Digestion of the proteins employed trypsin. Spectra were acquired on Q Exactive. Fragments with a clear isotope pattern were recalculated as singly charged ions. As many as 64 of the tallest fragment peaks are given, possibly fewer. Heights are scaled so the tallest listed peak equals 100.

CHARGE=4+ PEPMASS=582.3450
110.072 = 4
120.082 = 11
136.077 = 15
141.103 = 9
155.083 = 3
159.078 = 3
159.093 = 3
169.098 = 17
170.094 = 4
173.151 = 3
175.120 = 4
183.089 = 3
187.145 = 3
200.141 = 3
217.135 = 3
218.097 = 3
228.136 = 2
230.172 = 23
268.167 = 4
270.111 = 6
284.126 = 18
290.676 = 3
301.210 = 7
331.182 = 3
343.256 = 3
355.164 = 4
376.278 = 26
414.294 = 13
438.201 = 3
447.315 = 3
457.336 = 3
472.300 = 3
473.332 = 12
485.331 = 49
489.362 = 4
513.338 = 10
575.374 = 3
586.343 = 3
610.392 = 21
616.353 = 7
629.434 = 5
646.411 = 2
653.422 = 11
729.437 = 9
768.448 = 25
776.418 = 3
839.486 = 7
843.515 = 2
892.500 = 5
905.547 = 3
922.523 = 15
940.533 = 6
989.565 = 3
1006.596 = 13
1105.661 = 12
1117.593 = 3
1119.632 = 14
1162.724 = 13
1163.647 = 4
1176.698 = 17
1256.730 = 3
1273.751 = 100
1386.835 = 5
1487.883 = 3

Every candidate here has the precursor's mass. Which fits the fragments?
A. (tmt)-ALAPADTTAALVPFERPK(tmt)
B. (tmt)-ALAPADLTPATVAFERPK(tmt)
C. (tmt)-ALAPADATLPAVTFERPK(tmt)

C

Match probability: 99%
What each peak is: 1273.751 y9 | 485.331 b3 | 376.278 y1 | 768.448 b6 | 230.172 whole tag | 284.126 internal PAD | 169.098 internal AP | 1176.698 y8 | 922.523 b8-H2O | 414.294 b2 | 1006.596 y6 | 473.332 y2 | 1105.661 y7 | 120.082 imm. F | 653.422 b5 | 141.103 internal AP-CO | 301.210 b1 | 839.486 b7 | 940.533 b8 | 1386.835 y10 | 629.434 y3 | 355.164 internal APAD | 268.167 internal PAV | 905.547 y5 | 457.336 a3 | 1256.730 y9-NH3 | 1487.883 y11 | 989.565 y6-NH3